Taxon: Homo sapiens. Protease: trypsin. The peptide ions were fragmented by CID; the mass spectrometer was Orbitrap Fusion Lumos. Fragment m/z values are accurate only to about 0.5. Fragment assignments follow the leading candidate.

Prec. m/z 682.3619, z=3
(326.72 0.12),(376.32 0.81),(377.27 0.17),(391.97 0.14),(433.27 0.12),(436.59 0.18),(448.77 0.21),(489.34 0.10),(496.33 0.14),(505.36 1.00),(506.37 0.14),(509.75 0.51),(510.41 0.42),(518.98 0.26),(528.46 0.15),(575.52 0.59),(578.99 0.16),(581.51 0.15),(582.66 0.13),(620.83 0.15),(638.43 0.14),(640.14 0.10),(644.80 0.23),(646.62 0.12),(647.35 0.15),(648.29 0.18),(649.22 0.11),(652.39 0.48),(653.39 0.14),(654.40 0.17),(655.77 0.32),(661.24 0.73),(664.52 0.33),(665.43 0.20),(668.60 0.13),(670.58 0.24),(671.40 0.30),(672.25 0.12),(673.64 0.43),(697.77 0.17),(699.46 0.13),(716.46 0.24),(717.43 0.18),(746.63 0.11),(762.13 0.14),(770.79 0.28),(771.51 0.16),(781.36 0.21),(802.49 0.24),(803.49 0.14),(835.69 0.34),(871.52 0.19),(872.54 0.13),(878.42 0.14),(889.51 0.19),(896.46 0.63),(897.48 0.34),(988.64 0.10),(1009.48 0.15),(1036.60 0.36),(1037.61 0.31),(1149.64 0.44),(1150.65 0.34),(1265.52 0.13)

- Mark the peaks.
  y1+ 376.32 | y2+ 505.36 | y3+ 652.39 | y3++ 326.72 | y4+ 781.36 | y5+ 896.46 | y5++ 448.77 | y6+ 1009.48 | y7++ 578.99 | b4+ 671.40 | b5+ 802.49 | b6+ 889.51 | b7+ 1036.60 | b7++ 518.98 | b8+ 1149.64 | b8++ 575.52 | b12++ 835.69 | y5-H2O+ 878.42 | b4-NH3+ 654.40 | b6-H2O+ 871.52 | b7-H2O++ 509.75 | b11-H2O++ 762.13 | y1+ iso1 377.27 | y2+ iso1 506.37 | y3+ iso1 653.39 | b4+ iso1 672.25 | b5+ iso1 803.49 | b6-H2O+ iso1 872.54 | y5+ iso1 897.48 | b8+ iso1 1150.65

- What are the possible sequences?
  (+229.16)-LQSIMSFLDEM(+15.99)EK(+229.16)
How sure: 0.99

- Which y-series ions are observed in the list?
  y1, y2, y3, y4, y5, y6 and y7.

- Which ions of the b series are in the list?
  b4, b5, b6, b7, b8 and b12.

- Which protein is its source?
  Centrosomal protein of 131 kDa (CEP131, Q9UPN4), residues 529 to 541.

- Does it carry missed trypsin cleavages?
  No site was missed.